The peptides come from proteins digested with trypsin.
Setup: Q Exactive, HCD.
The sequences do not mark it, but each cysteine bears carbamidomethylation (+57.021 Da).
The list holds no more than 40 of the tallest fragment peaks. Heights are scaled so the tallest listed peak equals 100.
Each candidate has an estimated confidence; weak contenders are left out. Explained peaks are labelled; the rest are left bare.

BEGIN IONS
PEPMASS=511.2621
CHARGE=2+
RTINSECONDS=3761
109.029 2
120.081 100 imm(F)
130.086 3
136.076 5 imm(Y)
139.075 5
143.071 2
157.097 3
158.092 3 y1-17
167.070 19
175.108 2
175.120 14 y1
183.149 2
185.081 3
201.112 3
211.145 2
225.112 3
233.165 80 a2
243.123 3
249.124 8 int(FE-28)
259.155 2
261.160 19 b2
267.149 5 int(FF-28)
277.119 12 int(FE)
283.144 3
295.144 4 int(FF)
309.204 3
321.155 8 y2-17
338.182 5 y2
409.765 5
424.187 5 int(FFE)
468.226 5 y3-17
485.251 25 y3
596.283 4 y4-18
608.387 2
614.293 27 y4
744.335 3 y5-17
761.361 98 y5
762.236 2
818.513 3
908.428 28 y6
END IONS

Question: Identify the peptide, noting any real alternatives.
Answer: LFFEFYR
Match confidence: 0.99

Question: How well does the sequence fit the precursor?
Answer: From the calculated m/z, 511.2607, an error of +2.7 ppm follows.

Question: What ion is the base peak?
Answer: Peak m/z 120.081 -> imm(F): the immonium ion of phenylalanine.

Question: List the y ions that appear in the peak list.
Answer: y1, y2, y3, y4, y5 and y6.

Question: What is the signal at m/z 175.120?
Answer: For m/z 175.120, the assignment is y1: the last residue (R), charge 1+.